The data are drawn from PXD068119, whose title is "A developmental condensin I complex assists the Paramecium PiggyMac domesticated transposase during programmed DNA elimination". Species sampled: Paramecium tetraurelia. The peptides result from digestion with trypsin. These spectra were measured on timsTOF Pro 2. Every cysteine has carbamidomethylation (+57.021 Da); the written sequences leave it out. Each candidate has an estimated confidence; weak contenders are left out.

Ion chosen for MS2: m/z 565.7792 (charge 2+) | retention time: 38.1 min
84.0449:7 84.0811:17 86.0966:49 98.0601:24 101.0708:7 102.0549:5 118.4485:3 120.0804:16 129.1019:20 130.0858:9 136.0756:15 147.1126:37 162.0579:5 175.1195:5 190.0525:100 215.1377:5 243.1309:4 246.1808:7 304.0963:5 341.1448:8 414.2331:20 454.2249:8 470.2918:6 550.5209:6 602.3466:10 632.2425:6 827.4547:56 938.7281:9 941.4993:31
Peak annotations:
mz,ion
84.0449,imm Q-NH3
84.0811,imm K-NH3
86.0966,imm L/I
101.0708,imm Q
129.1019,y1-H2O
130.0858,y1-NH3
147.1126,y1
162.0579,a1
190.0525,b1
246.1808,y2
304.0963,b2
341.1448,int(PQD)
414.2331,y7^2
470.2918,y4-NH3
602.3466,y5
827.4547,y7
941.4993,y8
Suggested sequence: [Acetyl]-M[Oxidation]NPQDQLVK
How sure: secure
Other contenders: -
Modifications: acetylation on the N-terminus and oxidation on M1; Elemental formula: C47H79N13O17S; Precursor error: +0.1 ppm; Intensity explained: 79%; Backbone bonds with an ion: 5 of 8; Protein's organism: Paramecium tetraurelia; Stretches of unproven order: P3-Q4, D5-L7